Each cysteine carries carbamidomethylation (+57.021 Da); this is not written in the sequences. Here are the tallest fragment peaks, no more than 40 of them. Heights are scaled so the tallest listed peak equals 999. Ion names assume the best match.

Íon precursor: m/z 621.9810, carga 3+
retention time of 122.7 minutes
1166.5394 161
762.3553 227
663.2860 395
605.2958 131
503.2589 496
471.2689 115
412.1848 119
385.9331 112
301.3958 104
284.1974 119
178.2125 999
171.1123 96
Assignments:
y5 503.2589
y6 663.2860
y7 762.3553
y11 1166.5394
b3 284.1974
b2 171.1123
Candidate: GIILDSVDAAFVCPGSSR
P(correct): 0.90
Molecular formula: C80H130N22O27S
Observed mass: 1862.921 Da
Order not fixed by the main ion series: G1-I2, L4-V7, D8-F11, P14-R18

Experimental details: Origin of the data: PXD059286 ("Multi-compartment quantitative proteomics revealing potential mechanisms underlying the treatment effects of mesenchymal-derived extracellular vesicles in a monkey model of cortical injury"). The sample was prepared from Macaca mulatta. Experimental condition: material: depleted plasma; health: cortical injury of primary motor cortex; time: 14 days after injury (before second infusion). Enzymatic digestion was performed using trypsin. Setup: Orbitrap Fusion Lumos, HCD.